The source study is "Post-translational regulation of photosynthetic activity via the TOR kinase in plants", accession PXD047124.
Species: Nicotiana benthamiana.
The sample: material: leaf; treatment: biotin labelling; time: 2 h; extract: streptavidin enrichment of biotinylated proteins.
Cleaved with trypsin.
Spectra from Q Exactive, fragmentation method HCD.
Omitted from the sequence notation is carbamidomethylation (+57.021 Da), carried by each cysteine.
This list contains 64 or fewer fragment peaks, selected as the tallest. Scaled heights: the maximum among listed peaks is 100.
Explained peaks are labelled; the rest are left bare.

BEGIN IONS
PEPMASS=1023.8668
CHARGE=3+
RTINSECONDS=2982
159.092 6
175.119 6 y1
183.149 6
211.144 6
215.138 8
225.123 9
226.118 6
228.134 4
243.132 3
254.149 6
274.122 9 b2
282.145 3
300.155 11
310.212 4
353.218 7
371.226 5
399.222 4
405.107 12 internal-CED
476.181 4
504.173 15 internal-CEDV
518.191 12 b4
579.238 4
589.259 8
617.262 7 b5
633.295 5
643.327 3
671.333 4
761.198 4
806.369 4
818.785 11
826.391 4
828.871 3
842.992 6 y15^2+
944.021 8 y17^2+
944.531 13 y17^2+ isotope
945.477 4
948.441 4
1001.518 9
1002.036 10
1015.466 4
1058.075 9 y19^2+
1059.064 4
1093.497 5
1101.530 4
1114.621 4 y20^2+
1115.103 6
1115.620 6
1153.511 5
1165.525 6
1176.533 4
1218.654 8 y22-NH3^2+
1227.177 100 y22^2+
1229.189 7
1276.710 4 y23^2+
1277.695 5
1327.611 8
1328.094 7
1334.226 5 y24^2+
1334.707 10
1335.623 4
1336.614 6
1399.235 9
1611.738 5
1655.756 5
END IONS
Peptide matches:
1. ICEDVPQLLDSDISGLSERPITVFLPR, fairly confident
Modified residues: only the fixed ones
Molecular formula: C135H221N35O44S
Monoisotopic mass: 3068.5852 Da
Intensity explained: 44%
Cleavages seen: 9 of 26
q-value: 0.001